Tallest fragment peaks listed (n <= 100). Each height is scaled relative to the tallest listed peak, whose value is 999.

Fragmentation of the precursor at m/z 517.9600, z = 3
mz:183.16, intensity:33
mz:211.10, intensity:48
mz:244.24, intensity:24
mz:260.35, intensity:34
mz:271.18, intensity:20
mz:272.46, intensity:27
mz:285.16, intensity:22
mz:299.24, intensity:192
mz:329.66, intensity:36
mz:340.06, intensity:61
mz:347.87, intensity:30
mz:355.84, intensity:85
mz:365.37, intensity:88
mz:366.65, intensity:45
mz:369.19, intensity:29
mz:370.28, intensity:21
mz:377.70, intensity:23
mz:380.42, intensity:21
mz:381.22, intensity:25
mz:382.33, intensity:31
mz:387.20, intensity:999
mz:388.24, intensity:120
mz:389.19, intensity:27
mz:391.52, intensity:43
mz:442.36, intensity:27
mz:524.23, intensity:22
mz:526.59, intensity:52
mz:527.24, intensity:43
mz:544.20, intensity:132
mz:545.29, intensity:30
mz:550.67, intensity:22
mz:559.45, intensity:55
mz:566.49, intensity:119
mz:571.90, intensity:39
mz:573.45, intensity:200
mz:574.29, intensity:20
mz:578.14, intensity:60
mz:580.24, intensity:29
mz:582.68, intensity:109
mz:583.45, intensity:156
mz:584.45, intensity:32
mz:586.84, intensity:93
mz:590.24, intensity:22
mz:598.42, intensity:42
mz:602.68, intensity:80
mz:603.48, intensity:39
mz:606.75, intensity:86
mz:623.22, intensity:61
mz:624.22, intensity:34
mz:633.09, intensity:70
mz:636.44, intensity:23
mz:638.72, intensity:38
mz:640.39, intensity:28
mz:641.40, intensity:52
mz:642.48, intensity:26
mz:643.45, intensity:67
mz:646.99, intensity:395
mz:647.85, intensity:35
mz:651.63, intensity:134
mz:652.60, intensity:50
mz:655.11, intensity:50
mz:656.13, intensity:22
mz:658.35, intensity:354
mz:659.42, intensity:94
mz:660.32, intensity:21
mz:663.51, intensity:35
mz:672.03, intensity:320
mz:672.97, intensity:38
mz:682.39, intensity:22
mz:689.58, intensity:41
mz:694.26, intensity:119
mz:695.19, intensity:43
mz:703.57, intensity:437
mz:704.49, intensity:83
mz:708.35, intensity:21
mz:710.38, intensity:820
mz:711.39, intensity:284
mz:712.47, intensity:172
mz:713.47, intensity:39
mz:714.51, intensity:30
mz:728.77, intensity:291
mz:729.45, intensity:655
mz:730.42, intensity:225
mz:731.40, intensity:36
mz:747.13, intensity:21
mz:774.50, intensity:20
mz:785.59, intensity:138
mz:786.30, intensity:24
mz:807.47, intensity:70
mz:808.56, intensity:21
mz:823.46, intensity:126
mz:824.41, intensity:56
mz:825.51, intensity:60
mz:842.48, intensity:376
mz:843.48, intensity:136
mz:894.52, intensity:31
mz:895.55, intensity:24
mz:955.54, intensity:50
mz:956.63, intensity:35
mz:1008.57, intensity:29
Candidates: {"RDDIPLLANHFLK": "99%"}
Formula: C71H114N20O19
Calculated monoisotopic mass: 1550.8569 Da
Matched intensity: 61%
Cleavages seen: 9 of 12
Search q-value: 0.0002
Species: Bdellovibrio bacteriovorus
Order not shown by the fragments: R1-D3, I4-P5
Assigned peaks:
mz,ion
387.20,b3
710.38,b6
729.45,y6
703.57,b12^2
646.99,b11^2
842.48,y7
658.35,y5
711.39,b6+i
730.42,y6+i
573.45,b10^2
299.24,b5^2
583.45,y10^2
843.48,y7+i
544.20,y4
823.46,b7
388.24,b3+i
659.42,y5+i
365.37,y6^2
355.84,b6^2
824.41,b7+i
955.54,y8
956.63,y8+i
894.52,b8
545.29,y4+i
369.19,b3-H2O
580.24,b5-NH3
1008.57,b9

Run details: Recorded for this sample: organism: Bdellovibrio bacteriovorus; material: cells; extract: sucrose gradient top fraction (soluble cytosolic proteins); method: LTQ Orbitrap Velos, CID, 120 min stepped gradient. The proteins had been digested by trypsin. Tandem mass spectra were obtained by CID. Low-resolution MS/MS; allow 0.5 m/z on fragment masses.